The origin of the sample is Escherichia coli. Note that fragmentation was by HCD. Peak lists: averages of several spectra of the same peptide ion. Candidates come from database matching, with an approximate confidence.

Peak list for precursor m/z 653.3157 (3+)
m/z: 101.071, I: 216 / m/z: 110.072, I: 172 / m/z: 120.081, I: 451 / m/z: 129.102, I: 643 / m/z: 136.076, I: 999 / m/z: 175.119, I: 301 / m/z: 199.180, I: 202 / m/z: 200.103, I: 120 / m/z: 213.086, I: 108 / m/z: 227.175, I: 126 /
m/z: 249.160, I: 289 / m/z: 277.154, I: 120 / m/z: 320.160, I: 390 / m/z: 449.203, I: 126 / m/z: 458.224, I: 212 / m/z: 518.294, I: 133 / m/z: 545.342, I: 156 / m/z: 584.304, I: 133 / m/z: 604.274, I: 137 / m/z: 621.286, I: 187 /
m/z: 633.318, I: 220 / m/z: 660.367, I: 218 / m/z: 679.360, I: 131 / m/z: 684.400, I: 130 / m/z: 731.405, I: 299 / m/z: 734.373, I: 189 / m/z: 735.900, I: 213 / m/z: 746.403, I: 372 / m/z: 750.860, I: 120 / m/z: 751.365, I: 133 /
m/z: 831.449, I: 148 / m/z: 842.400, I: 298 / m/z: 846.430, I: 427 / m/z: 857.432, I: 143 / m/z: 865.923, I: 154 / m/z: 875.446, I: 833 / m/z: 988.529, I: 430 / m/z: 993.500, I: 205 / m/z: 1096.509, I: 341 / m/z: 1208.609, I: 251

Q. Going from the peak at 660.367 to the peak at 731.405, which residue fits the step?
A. Observed 71.038, residue mass 71.037, matched to alanine (A).

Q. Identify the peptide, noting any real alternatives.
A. DDKVYLQCFDADELKR (confidence 99%)

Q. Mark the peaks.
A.
m/z 175.119: y1
m/z 545.342: y4
m/z 660.367: y5
m/z 731.405: y6
m/z 846.430: y7
m/z 993.500: y8
m/z 1096.509: y9
m/z 750.860: y12++
m/z 458.224: b4
m/z 621.286: b5
m/z 734.373: b6
m/z 249.160: int(YL-CO)
m/z 277.154: int(YL)
m/z 101.071: imm(Q)
m/z 120.081: imm(F)
m/z 136.076: imm(Y)
m/z 751.365: y12++ M+1